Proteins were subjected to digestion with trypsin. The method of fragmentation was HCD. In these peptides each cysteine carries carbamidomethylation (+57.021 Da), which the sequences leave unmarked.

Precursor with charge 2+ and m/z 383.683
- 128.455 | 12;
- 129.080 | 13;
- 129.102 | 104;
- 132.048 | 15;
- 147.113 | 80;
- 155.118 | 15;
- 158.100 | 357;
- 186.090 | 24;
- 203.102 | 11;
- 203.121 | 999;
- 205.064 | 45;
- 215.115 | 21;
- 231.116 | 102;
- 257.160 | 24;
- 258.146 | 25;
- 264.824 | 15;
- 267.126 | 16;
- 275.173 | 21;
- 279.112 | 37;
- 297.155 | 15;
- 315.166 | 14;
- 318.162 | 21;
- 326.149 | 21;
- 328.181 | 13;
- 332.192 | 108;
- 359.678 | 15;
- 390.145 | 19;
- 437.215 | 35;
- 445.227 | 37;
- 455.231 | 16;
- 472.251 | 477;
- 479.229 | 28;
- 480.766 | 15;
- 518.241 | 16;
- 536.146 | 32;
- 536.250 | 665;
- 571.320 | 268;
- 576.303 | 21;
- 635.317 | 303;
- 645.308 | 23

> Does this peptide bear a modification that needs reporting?
The answer is yes: oxidation on M4.

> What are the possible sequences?
MVGM[+15.9949]GQK (high, 99%)

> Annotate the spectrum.
129.102 y1-H2O, 147.113 y1, 203.121 a2, 205.064 internal GM[+15.9949], 231.116 b2, 257.160 y2-H2O, 258.146 y2-NH3, 275.173 y2, 315.166 y3-NH3, 318.162 y6^2, 332.192 y3, 390.145 internal GM[+15.9949]GQ, 472.251 y5-CH4SO, 479.229 y4, 536.250 y5, 571.320 y6-CH4SO, 635.317 y6